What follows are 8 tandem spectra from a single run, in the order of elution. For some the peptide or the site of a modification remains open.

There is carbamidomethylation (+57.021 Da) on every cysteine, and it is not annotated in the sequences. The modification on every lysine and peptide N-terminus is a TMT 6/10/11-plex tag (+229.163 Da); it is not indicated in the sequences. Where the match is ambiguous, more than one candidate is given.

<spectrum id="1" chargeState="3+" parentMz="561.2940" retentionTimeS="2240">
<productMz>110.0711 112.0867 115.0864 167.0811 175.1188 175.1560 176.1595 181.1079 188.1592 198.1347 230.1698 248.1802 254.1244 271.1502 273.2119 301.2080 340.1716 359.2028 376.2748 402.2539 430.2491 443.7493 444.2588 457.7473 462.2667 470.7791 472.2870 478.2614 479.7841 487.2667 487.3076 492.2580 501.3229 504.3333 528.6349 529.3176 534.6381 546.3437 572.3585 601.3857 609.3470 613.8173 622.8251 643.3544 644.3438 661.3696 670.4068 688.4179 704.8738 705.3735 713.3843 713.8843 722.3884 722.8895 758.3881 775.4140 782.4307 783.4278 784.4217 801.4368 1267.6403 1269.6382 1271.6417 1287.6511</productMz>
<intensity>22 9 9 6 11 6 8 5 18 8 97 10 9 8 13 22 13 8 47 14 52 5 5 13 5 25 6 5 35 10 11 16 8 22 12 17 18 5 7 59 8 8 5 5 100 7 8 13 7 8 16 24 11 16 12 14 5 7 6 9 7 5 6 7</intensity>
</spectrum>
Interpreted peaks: 112.09 [imm(R-NH3)], 230.17 [tag ion], 271.15 [int. NR], 273.21 [a1], 301.21 [b1], 376.27 [y1], 402.25 [a2], 430.25 [b2], 457.75 [b6^2+], 470.78 [y6-H3PO4^2+], 487.31 [y2-NH3], 492.26 [b7-H3PO4^2+], 501.32 [a3], 504.33 [y2], 528.63 [p-H3PO4^3+], 529.32 [b3], 601.39 [y3], 644.34 [b4], 670.41 [y4-H3PO4], 758.39 [b5]
Leading candidate: AEVDNRS[Phospho]PQK
Conf.: 0.99
Calculated mass: 1680.8602 Da
Cleavages seen: 9 of 9
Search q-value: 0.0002
Taxon: Homo sapiens
Order taken from the database: none

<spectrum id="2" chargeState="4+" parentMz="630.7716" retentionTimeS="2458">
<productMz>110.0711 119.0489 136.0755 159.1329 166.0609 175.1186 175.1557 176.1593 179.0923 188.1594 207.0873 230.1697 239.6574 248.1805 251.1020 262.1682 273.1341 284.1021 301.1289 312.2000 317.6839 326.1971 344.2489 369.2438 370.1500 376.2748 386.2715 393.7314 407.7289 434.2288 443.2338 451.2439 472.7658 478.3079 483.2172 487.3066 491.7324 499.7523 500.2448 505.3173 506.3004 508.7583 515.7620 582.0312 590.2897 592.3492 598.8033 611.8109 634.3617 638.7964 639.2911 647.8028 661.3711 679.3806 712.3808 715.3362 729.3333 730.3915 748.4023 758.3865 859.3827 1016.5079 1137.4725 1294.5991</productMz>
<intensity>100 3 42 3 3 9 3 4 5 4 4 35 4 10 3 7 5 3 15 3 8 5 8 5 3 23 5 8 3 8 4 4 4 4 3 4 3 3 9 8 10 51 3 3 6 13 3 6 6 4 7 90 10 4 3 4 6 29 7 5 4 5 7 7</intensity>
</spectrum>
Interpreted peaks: 110.07 [imm(H)], 136.08 [imm(Y)], 230.17 [tag ion], 251.10 [int. YS], 262.17 [b2^2+], 317.68 [b3-NH3^2+], 326.20 [b3^2+], 376.27 [y1], 386.27 [b1], 407.73 [b4^2+], 443.23 [y6-H3PO4^2+], 451.24 [b5^2+], 483.22 [y6-H2O^2+], 487.31 [y2-H2O], 499.75 [b6-H2O^2+], 500.24 [b6-NH3^2+], 505.32 [y2], 506.30 [b2-NH3], 508.76 [b6^2+], 590.29 [b7^2+], 592.35 [y3], 634.36 [b3-NH3], 638.80 [b8-H2O^2+], 639.29 [b8-NH3^2+], 647.80 [b8^2+], 661.37 [y4-H2O], 679.38 [y4], 748.40 [y5-H3PO4], 1016.51 [b6], 1294.60 [b8]
Leading candidate: RHQYSDYDY[Phospho]HS[Phospho]SSEK
Conf.: 0.45
Not ruled out: RHQYSDYDYHS[Phospho]S[Phospho]SEK, 0.35; RHQYSDYDY[Phospho]HSS[Phospho]SEK, 0.15
Taxon: Homo sapiens

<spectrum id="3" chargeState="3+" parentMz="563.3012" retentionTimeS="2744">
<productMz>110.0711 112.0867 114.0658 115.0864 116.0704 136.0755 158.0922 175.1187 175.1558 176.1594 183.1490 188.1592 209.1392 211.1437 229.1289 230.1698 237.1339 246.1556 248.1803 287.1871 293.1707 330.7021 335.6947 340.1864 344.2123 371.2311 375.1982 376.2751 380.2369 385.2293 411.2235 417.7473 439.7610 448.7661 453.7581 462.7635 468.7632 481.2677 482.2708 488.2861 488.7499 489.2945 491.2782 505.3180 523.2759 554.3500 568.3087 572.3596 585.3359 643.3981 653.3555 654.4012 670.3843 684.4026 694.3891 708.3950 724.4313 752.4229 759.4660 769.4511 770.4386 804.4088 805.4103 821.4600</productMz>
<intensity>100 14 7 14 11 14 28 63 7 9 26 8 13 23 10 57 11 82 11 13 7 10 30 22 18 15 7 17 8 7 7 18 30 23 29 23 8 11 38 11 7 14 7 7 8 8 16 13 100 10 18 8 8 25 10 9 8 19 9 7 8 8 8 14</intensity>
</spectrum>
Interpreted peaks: 110.07 [imm(H)], 112.09 [imm(R-NH3)], 158.09 [y1-NH3], 175.12 [y1], 183.15 [int. PL-CO], 209.14 [int. VH-CO], 211.14 [int. PL], 229.13 [y2-NH3], 230.17 [tag ion], 237.13 [int. VH], 246.16 [y2], 293.17 [y5^2+], 335.69 [b4-H3PO4^2+], 340.19 [int. PLE], 344.21 [b1], 375.20 [y3], 385.23 [b5-H3PO4^2+], 411.22 [int. PLEA], 453.76 [b6-H3PO4^2+], 488.29 [y4], 568.31 [y5-NH3], 585.34 [y5], 670.38 [b4-H3PO4], 684.40 [y6], 708.40 [b11-H3PO4^2+], 769.45 [b5-H3PO4], 821.46 [y7]
Leading candidate: NRTS[Phospho]VHVPLEAR
Conf.: 0.70
Not ruled out: NRT[Phospho]SVHVPLEAR, 0.30
Taxon: Homo sapiens

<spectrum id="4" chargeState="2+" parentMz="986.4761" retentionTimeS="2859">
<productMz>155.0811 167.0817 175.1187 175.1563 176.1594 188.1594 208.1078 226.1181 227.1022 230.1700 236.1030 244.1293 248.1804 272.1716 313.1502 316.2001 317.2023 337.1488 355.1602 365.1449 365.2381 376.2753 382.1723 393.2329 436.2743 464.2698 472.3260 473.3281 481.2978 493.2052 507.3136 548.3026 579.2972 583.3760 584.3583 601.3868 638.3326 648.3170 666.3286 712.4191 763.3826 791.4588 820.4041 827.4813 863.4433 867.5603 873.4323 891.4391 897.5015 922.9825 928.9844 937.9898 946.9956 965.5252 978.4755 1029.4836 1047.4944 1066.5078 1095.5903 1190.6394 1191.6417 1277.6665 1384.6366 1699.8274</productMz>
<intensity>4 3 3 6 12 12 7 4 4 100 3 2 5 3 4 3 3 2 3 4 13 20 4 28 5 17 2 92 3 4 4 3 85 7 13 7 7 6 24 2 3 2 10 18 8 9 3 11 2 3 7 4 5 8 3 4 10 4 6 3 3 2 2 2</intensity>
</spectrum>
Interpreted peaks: 155.08 [int. PG], 226.12 [int. QP], 227.10 [int. PE], 230.17 [tag ion], 313.15 [int. SPGA], 337.15 [int. PEQ-H2O], 355.16 [int. PEQ], 365.24 [a1], 376.28 [y1], 393.23 [b1], 436.27 [a2], 464.27 [b2], 473.33 [y2], 579.30 [b3], 583.38 [y3-H2O], 584.36 [y3-NH3], 601.39 [y3], 638.33 [a4], 648.32 [b4-H2O], 666.33 [b4], 712.42 [y4-H2O], 763.38 [b5], 820.40 [b6], 827.48 [y5], 863.44 [a7], 873.43 [b7-H2O], 891.44 [b7], 978.48 [b8], 1047.49 [b9-H3PO4]
Leading candidate: YADSPGASS[Phospho]PEQPK
Conf.: 0.98
Calculated mass: 1970.9392 Da
Cleavages seen: 12 of 13
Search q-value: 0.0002
Taxon: Homo sapiens
Order taken from the database: P10-E11

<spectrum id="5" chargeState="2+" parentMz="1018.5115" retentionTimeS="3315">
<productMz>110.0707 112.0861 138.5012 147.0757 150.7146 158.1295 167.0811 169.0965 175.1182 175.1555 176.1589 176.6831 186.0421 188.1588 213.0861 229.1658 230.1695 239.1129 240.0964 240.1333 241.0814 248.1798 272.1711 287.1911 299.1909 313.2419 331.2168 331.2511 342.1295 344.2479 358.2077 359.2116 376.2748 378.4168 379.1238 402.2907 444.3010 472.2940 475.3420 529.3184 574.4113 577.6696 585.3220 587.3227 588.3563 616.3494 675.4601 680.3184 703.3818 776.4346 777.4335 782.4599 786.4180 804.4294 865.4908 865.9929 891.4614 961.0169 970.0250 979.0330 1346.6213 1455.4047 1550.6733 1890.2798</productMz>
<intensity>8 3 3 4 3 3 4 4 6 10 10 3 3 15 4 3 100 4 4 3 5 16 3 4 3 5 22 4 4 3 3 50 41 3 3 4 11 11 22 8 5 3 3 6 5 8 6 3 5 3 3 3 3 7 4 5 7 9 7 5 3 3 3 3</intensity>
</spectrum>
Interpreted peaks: 230.17 [tag ion], 331.22 [a1], 359.21 [b1], 376.27 [y1], 444.30 [a2], 472.29 [b2], 475.34 [y2], 529.32 [b3], 574.41 [y3], 588.36 [a4], 616.35 [b4], 675.46 [y4], 703.38 [b5], 776.43 [a6], 786.42 [b6-H2O], 804.43 [b6], 891.46 [b7]
Leading candidate: EIGSSTSS[Phospho]SSETVVK
Conf.: 0.45
Not ruled out: EIGSSTSSS[Phospho]SETVVK, 0.30; EIGSSTSSSS[Phospho]ETVVK, 0.20
Taxon: Homo sapiens

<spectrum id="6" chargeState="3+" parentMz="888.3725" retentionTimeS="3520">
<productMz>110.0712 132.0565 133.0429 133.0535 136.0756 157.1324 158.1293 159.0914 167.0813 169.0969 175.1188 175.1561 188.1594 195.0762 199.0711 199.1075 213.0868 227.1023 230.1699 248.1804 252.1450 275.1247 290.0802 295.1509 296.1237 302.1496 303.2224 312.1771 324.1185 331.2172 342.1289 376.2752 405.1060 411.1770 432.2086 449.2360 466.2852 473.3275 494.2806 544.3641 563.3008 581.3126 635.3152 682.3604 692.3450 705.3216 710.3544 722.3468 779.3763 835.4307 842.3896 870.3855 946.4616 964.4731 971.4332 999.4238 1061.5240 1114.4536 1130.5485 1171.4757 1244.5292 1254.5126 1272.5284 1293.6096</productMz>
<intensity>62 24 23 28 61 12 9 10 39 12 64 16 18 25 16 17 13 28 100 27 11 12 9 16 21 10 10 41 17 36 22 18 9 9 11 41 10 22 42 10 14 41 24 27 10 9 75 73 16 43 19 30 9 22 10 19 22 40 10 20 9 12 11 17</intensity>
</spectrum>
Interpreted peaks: 110.07 [imm(H)], 133.04 [imm(C(cam))], 136.08 [imm(Y)], 159.09 [imm(W)], 175.12 [y1], 199.11 [int. PE-CO], 227.10 [int. PE], 230.17 [tag ion], 275.12 [int. HH], 290.08 [int. EC], 295.15 [y2-NH3], 303.22 [a1], 312.18 [y2], 331.22 [b1], 405.11 [int. CED], 411.18 [int. SWH], 432.21 [y3-NH3], 449.24 [y3], 466.29 [a2], 494.28 [b2], 563.30 [b3-H2O], 581.31 [b3], 635.32 [y4], 682.36 [a4], 692.35 [b4-H2O], 705.32 [y5-NH3], 710.35 [b4], 722.35 [y5], 835.43 [y6], 842.39 [a5], 870.39 [b5], 946.46 [y7-H2O], 964.47 [y7], 971.43 [a6], 999.42 [b6], 1061.52 [y8], 1114.45 [b7], 1130.55 [y9-H3PO4], 1171.48 [b8], 1244.53 [a9], 1254.51 [b9-H2O], 1272.53 [b9], 1293.61 [y10-H3PO4]
Leading candidate: TYSECEDGTYS[Phospho]PEISWHHR
Conf.: 0.99
Calculated mass: 2662.0998 Da
Cleavages seen: 17 of 18
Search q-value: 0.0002
Taxon: Homo sapiens
Order taken from the database: Y10-S11

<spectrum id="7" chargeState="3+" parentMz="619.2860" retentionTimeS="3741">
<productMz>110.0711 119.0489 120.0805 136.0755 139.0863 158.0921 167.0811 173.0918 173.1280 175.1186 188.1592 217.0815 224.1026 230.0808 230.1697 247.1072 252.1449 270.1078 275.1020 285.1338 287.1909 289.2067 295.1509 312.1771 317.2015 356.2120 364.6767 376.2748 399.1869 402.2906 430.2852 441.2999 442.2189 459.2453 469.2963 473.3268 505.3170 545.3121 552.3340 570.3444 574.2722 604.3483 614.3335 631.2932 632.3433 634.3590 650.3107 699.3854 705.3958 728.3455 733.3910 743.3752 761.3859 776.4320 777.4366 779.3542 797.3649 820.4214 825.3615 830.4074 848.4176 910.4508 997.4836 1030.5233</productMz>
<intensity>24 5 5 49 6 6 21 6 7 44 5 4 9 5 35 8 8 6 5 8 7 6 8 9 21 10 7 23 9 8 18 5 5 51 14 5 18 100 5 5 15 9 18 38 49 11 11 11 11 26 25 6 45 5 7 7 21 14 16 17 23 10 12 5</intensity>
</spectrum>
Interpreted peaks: 110.07 [imm(H)], 120.08 [imm(F)], 158.09 [y1-NH3], 175.12 [y1], 217.08 [int. SE], 230.17 [tag ion], 270.11 [int. PGD], 285.13 [int. FH], 289.21 [a1], 295.15 [y2-NH3], 312.18 [y2], 317.20 [b1], 364.68 [y6^2+], 399.19 [y7-H3PO4^2+], 402.29 [a2], 430.29 [b2], 442.22 [y3-NH3], 459.25 [y3], 545.31 [b3], 574.27 [y4], 604.35 [a4], 614.33 [b4-H2O], 631.29 [y5], 632.34 [b4], 728.35 [y6], 733.39 [a5], 743.38 [b5-H2O], 761.39 [b5], 797.36 [y7-H3PO4], 820.42 [a6], 830.41 [b6-H2O], 848.42 [b6], 910.45 [y8-H3PO4], 997.48 [y9-H3PO4], 1030.52 [b8-H3PO4]
Leading candidate: SLDSESIS[Phospho]PGDFHR
Conf.: 0.99
Calculated mass: 1854.8352 Da
Cleavages seen: 12 of 13
Taxon: Homo sapiens
Order taken from the database: I7-S8

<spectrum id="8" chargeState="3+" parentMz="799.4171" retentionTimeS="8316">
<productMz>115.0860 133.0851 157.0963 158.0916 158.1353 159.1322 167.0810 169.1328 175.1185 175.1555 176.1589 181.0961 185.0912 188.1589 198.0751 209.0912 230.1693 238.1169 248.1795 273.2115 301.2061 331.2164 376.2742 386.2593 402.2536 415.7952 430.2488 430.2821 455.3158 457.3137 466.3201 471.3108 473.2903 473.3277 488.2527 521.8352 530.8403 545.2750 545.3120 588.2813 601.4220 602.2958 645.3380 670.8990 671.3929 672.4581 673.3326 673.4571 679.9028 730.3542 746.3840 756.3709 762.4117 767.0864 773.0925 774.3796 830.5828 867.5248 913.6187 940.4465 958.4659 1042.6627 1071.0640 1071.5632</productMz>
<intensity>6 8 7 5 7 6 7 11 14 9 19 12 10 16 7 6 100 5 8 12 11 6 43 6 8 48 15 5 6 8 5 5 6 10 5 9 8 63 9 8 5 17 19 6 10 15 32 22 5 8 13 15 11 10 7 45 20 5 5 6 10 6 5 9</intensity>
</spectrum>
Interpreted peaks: 157.10 [int. PS-CO], 167.08 [int. PS-H2O], 185.09 [int. PS], 230.17 [tag ion], 273.21 [a1], 301.21 [b1], 376.27 [y1], 402.25 [a2], 415.80 [y3^2+], 430.25 [b2], 455.32 [int. PK], 457.31 [y4-H3PO4^2+], 521.84 [y5-H3PO4^2+], 545.28 [b3], 602.30 [b4], 645.34 [a5], 670.90 [y8-H3PO4^2+], 673.33 [b5], 746.38 [a6], 756.37 [b6-H2O], 774.38 [b6], 830.58 [y3], 913.62 [y4-H3PO4], 940.45 [b8-H2O], 958.47 [b8], 1042.66 [y5-H3PO4]
Leading candidate: AEDGATPSPSNET[Phospho]PKK
Conf.: 0.95
Calculated mass: 2395.2241 Da
Cleavages seen: 9 of 15
Taxon: Homo sapiens
Order taken from the database: P7-S8, P9-T13, P14-K15

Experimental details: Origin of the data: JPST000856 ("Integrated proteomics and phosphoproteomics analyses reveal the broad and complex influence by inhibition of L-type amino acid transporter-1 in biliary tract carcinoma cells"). Species sampled: Homo sapiens. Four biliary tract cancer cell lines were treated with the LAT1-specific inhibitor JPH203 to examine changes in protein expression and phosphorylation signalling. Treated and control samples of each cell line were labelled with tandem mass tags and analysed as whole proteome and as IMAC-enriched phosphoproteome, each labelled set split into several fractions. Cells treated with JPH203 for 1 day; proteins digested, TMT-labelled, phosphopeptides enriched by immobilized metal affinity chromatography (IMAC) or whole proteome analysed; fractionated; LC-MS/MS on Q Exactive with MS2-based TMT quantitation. Sample details: strain: KKU-213; material: biliary tract cancer cells; extract: IMAC phosphopeptide enrichment. The protease here was trypsin. Instrument = Q Exactive.